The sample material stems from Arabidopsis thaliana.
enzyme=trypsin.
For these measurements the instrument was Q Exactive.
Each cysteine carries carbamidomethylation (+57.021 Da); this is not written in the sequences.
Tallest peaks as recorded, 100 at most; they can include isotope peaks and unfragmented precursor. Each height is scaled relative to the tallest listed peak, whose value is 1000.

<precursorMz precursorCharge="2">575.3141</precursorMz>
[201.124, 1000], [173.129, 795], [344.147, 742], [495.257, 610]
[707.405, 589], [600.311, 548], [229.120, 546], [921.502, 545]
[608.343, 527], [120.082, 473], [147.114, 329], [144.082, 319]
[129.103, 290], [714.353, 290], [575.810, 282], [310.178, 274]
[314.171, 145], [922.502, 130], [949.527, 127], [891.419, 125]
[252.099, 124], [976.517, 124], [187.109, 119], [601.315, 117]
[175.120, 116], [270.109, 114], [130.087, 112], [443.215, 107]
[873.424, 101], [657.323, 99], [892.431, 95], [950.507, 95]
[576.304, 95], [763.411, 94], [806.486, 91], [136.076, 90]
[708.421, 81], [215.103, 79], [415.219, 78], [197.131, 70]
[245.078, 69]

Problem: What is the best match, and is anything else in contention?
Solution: VEDVVIGQYK - confident, 99%

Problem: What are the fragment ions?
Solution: y1 at 147.114, y2 at 310.178, y4 at 495.257, y5 at 608.343, y6 at 707.405, y7 at 806.486, y8 at 921.502, b2 at 229.120, b3 at 344.147, b4 at 443.215, y1-H2O at 129.103, y1-NH3 at 130.087, a2 at 201.124, a4 at 415.219, int. DV-CO at 187.109, int. DV at 215.103, int. ED at 245.078, int. DVV at 314.171, immonium Y at 136.076, y8 iso1 at 922.502